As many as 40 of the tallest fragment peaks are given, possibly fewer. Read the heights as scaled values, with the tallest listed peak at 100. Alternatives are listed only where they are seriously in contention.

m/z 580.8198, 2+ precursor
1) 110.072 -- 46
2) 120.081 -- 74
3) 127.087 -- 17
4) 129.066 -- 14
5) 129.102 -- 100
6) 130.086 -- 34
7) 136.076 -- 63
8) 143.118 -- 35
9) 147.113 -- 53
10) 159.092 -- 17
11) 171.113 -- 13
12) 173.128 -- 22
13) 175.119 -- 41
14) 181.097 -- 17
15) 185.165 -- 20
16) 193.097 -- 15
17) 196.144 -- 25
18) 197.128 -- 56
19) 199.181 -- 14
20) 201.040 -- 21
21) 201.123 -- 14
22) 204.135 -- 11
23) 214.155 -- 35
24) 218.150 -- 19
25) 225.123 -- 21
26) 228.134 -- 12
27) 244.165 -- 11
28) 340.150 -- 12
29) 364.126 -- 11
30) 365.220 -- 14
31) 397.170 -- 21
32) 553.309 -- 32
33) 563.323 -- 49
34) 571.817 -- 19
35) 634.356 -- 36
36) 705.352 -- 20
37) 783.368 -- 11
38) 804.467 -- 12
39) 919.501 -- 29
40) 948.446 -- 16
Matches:
1) QIDGLAPTFAK | near certain
PTMs: none
Precursor error: +1.1 ppm
Share of listed intensity explained: 53%
Cleavages seen: 7 of 10
Taxon: Tenebrio molitor
Annotation:
120.081  Imm-F
129.102  y1-H2O
130.086  y1-NH3
143.118  internal GL-CO
147.113  y1
171.113  internal GL
201.123  y2-NH3
214.155  a2
218.150  y2
225.123  b2-NH3
340.150  b3-NH3
365.220  y3
397.170  b4-NH3
563.323  y5
571.817  p-H2O^2+
634.356  y6
804.467  y8
919.501  y9

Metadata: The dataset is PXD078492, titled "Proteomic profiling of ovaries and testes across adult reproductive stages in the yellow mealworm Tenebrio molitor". Sample organism: Tenebrio molitor. Proteins were proteolysed with trypsin. Acquisition: HCD on Q Exactive HF.